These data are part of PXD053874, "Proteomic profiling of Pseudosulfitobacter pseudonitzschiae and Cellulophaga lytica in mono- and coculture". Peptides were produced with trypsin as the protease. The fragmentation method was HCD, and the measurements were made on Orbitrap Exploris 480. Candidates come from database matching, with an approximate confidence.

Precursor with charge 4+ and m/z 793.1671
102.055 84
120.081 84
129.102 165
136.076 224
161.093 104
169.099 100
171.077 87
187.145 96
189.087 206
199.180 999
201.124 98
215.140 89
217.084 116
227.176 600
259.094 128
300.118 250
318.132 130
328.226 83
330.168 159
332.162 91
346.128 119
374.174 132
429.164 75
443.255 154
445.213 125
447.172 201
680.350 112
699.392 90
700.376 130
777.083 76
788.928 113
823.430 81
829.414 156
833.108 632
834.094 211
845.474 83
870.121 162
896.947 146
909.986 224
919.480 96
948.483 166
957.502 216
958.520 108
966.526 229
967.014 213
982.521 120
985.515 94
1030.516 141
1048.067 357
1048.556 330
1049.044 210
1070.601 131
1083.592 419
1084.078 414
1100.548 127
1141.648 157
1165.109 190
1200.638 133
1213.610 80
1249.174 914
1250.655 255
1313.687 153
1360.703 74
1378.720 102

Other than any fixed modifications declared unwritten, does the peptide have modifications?
No.

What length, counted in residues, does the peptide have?
Length: 27 residues.

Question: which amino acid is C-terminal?
K (lysine).

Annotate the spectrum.
700.376 = y6+ | 829.414 = y7+ +E | 957.502 = y8+ +K | 1070.601 = y9+ +I | 845.474 = y14++ | 909.986 = y15++ +E | 966.526 = y16++ +L | 1048.067 = y17++ +Y | 1083.592 = y18++ +A | 1165.109 = y19++ +Y | 777.083 = y19+++ | 1200.638 = y20++ +A | 1249.174 = y21++ +P | 833.108 = y21+++ | 1313.687 = y22++ +E | 227.176 = b2+ +IL | 328.226 = b3+ +T | 129.102 = y1-H2O+ | 823.430 = b8-H2O+ | 199.180 = a2+ | 788.928 = parent-NH3++++ | 161.093 = int. TS-CO | 169.099 = int. PA | 171.077 = int. TS-H2O | 187.145 = int. LT-CO | 189.087 = int. TS | 215.140 = int. LT | 217.084 = int. SE | 259.094 = int. EE | 318.132 = int. TSE | 332.162 = int. PAY | 346.128 = int. SEE | 447.172 = int. TSEE | 102.055 = imm. E | 120.081 = imm. F | 136.076 = imm. Y

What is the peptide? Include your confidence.
ILTSEEPAYAYLETKYNIIKETFGFTK [0.99]

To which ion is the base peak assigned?
That's a2+ at m/z 199.180, in other words the first 2 residues (IL), charge 1+, minus CO.